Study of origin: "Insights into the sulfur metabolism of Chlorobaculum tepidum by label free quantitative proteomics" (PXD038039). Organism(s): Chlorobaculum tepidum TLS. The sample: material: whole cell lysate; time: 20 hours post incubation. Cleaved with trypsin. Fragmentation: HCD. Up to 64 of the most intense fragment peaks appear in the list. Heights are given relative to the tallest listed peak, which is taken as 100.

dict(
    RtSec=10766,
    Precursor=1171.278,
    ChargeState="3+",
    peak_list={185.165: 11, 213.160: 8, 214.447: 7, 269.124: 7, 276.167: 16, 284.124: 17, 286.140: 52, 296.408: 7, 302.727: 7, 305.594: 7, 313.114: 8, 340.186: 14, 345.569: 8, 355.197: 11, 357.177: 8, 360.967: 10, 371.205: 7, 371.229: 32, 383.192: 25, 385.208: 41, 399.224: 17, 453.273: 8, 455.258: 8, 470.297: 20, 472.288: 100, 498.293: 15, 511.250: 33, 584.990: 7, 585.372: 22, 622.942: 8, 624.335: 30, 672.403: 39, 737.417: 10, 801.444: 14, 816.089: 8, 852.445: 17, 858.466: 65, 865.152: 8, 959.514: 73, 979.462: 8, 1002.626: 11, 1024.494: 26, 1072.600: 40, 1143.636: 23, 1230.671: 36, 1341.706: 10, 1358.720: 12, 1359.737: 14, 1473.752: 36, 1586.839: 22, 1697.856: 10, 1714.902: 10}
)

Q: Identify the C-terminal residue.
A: R, arginine.

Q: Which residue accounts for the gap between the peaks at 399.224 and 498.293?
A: The spacing comes out at 99.069. That corresponds to valine (V), residue mass 99.068.

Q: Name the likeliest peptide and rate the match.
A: IGDIVPADVQLLDGDYLQIDQSALTGESLPVTR, firm

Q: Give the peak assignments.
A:
int IV-CO: 185.17
int IV: 213.16
y(2): 276.17
int PAD: 284.12
b(3): 286.14
int QID: 357.18
a(4): 371.23
int VPAD: 383.19
int GDIV: 385.21
b(4): 399.22
y(4)-NH3: 455.26
a(5): 470.30
y(4): 472.29
b(5): 498.29
int PADVQ: 511.25
y(5): 585.37
int PADVQL: 624.34
y(6): 672.40
y(7): 801.44
y(8): 858.47
y(9): 959.51
y(10): 1072.60
y(11): 1143.64
y(12): 1230.67
y(13)-NH3: 1341.71
y(13): 1358.72
y(14): 1473.75
y(15): 1586.84
y(16)-NH3: 1697.86
y(16): 1714.90

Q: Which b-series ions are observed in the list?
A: b3, b4 and b5.